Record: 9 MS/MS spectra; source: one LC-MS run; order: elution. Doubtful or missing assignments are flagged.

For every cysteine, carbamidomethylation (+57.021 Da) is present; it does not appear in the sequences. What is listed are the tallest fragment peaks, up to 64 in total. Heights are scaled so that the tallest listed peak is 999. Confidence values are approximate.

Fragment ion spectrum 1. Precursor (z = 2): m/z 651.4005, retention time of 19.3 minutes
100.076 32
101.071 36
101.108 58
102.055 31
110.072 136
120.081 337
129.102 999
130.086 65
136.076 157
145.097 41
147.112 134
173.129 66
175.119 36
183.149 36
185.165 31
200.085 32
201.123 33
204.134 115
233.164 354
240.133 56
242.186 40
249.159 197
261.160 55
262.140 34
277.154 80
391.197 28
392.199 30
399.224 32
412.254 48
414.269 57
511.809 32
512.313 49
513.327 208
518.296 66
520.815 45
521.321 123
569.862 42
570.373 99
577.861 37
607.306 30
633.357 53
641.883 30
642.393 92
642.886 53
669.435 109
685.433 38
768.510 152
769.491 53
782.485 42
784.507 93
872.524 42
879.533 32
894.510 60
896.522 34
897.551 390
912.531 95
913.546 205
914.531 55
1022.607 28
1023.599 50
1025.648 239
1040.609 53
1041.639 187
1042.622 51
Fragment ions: -
Potential peptides: unidentified

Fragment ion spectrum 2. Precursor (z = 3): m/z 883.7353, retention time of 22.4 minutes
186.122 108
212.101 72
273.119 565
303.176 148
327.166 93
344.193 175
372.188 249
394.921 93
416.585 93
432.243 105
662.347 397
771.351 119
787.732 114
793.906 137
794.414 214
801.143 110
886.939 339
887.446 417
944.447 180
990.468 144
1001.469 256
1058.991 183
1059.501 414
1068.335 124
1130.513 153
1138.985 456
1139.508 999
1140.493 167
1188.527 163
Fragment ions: b3 273.119; a4 344.193; b4 372.188; y6 662.347; y14++ 793.906; y14++ isotope 794.414; y16++ 886.939; y16++ isotope 887.446; y17++ 944.447; y18++ 1001.469; y19++ 1058.991; y19++ isotope 1059.501; y20-NH3++ 1130.513; y20++ 1138.985; y21++ 1188.527
Potential peptides:
- TGNVCDNDGETLVQRPDDSEATVR at M+1 90%
Modified residues: only the fixed ones | Protein's organism: Pseudoramibacter alactolyticus | Order not fixed by the main ion series: T1-N3, G9-E10, T11-D18, S19-R24

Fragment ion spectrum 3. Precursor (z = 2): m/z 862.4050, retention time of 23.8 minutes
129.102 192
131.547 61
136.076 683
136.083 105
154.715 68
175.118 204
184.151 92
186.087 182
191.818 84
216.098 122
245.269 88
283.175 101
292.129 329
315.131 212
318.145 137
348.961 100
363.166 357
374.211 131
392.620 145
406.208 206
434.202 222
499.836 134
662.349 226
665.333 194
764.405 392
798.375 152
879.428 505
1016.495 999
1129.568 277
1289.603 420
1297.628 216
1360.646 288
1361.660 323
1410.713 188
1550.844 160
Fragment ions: imm Y 136.076; y1 175.118; b3 292.129; b4 363.166; y3 374.211; a5 406.208; b5 434.202; y5 665.333; y6 764.405; y7 879.428; y8 1016.495; y9 1129.568; y10 1289.603; y11 1360.646; y11 isotope 1361.660
Potential peptides:
- GAYAACIHDVYQAQR at M+1 99%
Modified residues: only the fixed ones | Protein's organism: Pseudoramibacter alactolyticus | Order not fixed by the main ion series: G1-Y3, Y11-Q12, A13-Q14

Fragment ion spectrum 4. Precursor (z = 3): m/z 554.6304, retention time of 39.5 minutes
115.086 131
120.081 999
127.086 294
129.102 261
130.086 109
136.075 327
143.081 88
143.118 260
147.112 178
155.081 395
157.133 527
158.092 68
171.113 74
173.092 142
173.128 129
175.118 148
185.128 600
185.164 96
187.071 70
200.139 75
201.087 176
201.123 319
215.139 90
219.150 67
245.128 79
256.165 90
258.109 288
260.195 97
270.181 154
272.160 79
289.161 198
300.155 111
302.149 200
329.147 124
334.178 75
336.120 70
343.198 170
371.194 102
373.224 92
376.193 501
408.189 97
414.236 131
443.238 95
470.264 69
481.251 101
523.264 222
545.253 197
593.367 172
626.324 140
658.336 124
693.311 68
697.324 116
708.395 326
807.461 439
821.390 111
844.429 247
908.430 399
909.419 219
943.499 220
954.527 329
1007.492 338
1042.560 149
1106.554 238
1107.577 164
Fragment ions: y1-H2O 129.102; y1-NH3 130.086; imm Y 136.075; y1 147.112; a2 157.133; b2 185.128; b3 256.165; internal AEG 258.109; internal GIV 270.181; internal EGI 300.155; internal AAEG 329.147; internal AEGI 371.194; y4 408.189; y5-CH4SO 481.251; y5 545.253; y6 658.336; y7 821.390; y8-CH4SO 844.429; y8 908.430; y9-CH4SO 943.499; y9 1007.492; y10-CH4SO 1042.560; y10 1106.554
Potential peptides:
- IAAEGIVVSYIHM(+15.99)GGK at M+1 99%
Modified residues: oxidation on M13 | Protein's organism: Pseudoramibacter alactolyticus | Order not fixed by the main ion series: I1-A2, E4-I6, M13-G15

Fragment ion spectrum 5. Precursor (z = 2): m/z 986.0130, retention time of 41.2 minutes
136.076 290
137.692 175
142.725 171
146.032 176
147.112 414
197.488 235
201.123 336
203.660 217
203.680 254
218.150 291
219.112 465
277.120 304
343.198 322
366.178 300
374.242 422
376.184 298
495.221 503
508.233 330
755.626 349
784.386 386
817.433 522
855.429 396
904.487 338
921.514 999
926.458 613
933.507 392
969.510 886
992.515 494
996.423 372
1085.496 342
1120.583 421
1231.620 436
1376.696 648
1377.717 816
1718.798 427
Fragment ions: y1 147.112; y2-NH3 201.123; y2 218.150; b2 219.112; b3 366.178; y4 374.242; internal FEV 376.184; b4 495.221; y9 992.515; y10 1120.583; y11-NH3 1231.620; y13 1376.696
Potential peptides:
- FAFEVGAQKVEFDQGVAK at M+1 99%
Modified residues: none | Protein's organism: Pseudoramibacter alactolyticus | Order not fixed by the main ion series: F1-A2, G6-Q8, V10-Q14, G15-V16

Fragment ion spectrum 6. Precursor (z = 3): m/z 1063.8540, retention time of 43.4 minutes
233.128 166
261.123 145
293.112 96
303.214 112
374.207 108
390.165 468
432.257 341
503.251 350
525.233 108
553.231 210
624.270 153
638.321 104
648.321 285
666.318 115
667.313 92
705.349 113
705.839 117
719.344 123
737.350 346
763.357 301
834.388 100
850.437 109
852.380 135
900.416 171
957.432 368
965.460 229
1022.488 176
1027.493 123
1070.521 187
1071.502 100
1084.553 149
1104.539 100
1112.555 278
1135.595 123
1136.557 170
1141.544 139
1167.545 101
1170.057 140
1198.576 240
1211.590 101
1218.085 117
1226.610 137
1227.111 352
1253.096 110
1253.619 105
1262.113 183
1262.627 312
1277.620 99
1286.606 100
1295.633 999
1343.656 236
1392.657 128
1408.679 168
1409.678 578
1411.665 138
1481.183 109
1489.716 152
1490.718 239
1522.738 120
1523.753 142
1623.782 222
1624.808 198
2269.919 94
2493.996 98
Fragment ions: internal PY-CO 233.128; internal PY 261.123; internal YE 293.112; y2 303.214; b3 374.207; internal PYE 390.165; y3 432.257; b4 503.251; internal PYEY 553.231; internal PYEYA 624.270; a5 638.321; y12++ 648.321; b5 666.318; y13++ 705.349; b6-H2O 719.344; b6 737.350; y6 763.357; b7 850.437; y7 900.416; y8 957.432; b8 965.460; b9 1022.488; y19++ 1027.493; y9 1070.521; y21++ 1112.555; y10 1141.544; y22++ 1170.057; y11 1198.576; y23-NH3++ 1218.085; y23++ 1226.610; y23++ isotope 1227.111; y24-H2O++ 1253.096; y24-NH3++ 1253.619; y24++ 1262.113; y12-H2O 1277.620; y12 1295.633; y25++ 1343.656; y13-NH3 1392.657; y13 1409.678; y27-NH3++ 1481.183; y27++ 1489.716; y14 1522.738; y14 isotope 1523.753; y15 1623.782
Potential peptides:
- LPYEYALDGISNTQTINPGALGHSEDERK at M+1 99%
Modified residues: none | Protein's organism: Pseudoramibacter alactolyticus | Order not fixed by the main ion series: L1-P2, S11-Q14, S24-D26, R28-K29

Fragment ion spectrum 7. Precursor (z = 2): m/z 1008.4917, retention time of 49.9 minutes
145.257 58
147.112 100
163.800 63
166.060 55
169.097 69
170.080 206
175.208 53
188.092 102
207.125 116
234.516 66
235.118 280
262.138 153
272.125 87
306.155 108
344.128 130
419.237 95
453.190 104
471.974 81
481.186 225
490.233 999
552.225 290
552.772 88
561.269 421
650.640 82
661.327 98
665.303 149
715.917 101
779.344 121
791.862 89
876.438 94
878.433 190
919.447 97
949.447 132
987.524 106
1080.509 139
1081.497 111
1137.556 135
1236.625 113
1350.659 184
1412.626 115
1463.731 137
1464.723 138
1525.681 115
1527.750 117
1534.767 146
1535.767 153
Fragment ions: y1 147.112; internal AP 169.097; internal PH-CO 207.125; internal PH 235.118; y2 262.138; internal PHA 306.155; b3 344.128; internal PHAL 419.237; a4 453.190; b4 481.186; y4 490.233; b5 552.225; y5 561.269; b6 665.303; b7 779.344; y16-NH3++ 876.438; b8 878.433; b9 949.447; b10 1080.509; y10 1137.556; y11 1236.625; y12 1350.659; y13 1463.731; y13 isotope 1464.723; y14 1534.767; y14 isotope 1535.767
Potential peptides:
- DMPHALNVAMFQVAPMDK at M+1 90%
Modified residues: none | Protein's organism: Pseudoramibacter alactolyticus | Order not fixed by the main ion series: D1-P3, F11-V13, P15-M16

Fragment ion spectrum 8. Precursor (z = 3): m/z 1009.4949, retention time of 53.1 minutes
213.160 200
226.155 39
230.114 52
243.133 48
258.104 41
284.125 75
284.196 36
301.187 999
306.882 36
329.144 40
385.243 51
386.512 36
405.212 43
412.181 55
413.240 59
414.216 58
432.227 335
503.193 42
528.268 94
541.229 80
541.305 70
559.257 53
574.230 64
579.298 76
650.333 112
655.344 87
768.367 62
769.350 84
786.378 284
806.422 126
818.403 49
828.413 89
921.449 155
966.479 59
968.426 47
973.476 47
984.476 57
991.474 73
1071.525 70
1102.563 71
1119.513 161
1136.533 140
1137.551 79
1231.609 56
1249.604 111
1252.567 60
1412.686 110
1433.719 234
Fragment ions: b2 213.160; internal TQ 230.114; internal IE 243.133; b3 284.196; y3 301.187; internal AEGA 329.144; a4 385.243; internal QYL 405.212; b4 413.240; y4-H2O 414.216; y4 432.227; internal PTSIE 528.268; b6 541.305; y5 579.298; y6 650.333; b7 655.344; b8-H2O 768.367; b8-NH3 769.350; b8 786.378; y8 806.422; y9 921.449; b10-H2O 966.479; b10 984.476; y10-NH3 991.474; b11 1071.525; y11-NH3 1119.513; y11 1136.533; y12-H2O 1231.609; y12 1249.604; y13 1412.686
Potential peptides:
- LVAEGANMPTSIEATQYLQSN(+0.98)GVAFMPGK at M+1 90%
Modified residues: deamidation on N21 | Protein's organism: Pseudoramibacter alactolyticus | Order not fixed by the main ion series: L1-V2, G5-A6, P9-T10, I12-Q16, Q19-S20, G22-V23, P27-K29

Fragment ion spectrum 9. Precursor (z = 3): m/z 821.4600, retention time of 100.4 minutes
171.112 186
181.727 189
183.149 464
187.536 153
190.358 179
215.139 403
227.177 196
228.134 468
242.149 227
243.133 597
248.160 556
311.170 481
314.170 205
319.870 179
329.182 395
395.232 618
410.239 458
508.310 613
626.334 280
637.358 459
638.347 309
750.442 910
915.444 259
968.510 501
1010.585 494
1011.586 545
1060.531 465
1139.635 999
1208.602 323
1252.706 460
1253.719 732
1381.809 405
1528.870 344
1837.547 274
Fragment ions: internal GI 171.112; internal IT 215.139; internal LL 227.177; b3 228.134; internal LQ 242.149; internal IE 243.133; y2 248.160; b4-H2O 311.170; b4 329.182; y3 395.232; b5-H2O 410.239; y4 508.310; y5 637.358; y6 750.442; b11 968.510; y8 1010.585; y8 isotope 1011.586; y9 1139.635; y10 1252.706; y10 isotope 1253.719
Potential peptides:
- GGITVSGGEPLLQIEFLLELFTK at M+1 99%
Modified residues: none | Protein's organism: Pseudoramibacter alactolyticus | Order not fixed by the main ion series: G1-I3, V5-L11, L12-Q13, F16-L17, T22-K23

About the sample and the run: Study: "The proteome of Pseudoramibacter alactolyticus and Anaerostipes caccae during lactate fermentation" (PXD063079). Species in the dataset: Anaerostipes caccae and Pseudoramibacter alactolyticus. Mid-exponential cell pellets lysed by bead beating in deoxycholate/B-PER, TCA precipitation, reduction/alkylation, trypsin digestion, C18 tip cleanup; label-free nanoLC-MS/MS on Q Exactive, C18, positive mode, Top10 DDA. Recorded for this sample: material: cells; time: mid-exponential phase. Proteins were proteolysed with trypsin. Mass spectrometer: Q Exactive. Fragmentation method: HCD.